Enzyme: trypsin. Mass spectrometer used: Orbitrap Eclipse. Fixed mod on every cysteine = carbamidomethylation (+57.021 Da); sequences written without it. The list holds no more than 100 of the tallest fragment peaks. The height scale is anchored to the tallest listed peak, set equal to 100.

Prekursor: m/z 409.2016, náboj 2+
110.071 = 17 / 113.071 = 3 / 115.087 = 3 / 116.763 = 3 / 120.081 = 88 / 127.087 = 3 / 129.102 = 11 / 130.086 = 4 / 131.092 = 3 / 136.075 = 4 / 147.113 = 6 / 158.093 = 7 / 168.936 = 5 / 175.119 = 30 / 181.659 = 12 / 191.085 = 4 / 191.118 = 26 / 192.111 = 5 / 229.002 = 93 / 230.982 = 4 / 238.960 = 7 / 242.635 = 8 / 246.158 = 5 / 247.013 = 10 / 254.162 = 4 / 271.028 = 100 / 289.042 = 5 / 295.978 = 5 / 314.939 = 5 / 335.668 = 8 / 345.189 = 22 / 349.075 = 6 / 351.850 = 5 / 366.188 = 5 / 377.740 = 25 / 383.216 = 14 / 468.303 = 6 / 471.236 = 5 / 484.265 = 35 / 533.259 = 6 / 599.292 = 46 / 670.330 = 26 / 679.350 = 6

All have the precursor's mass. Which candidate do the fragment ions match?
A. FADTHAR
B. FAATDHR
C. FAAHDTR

Candidate A. Count the b and y ions that match: 8 for A, 4 for B and 4 for C.

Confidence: 99%
Ions assigned:
- immonium F, 120.08
- y5, 599.29
- y4, 484.27
- y1, 175.12
- y6, 670.33
- a2, 191.12
- immonium H, 110.07
- y3, 383.22
- y4(2+), 242.64
- y6(2+), 335.67
- y1-17, 158.09
- y2, 246.16
- y3-17, 366.19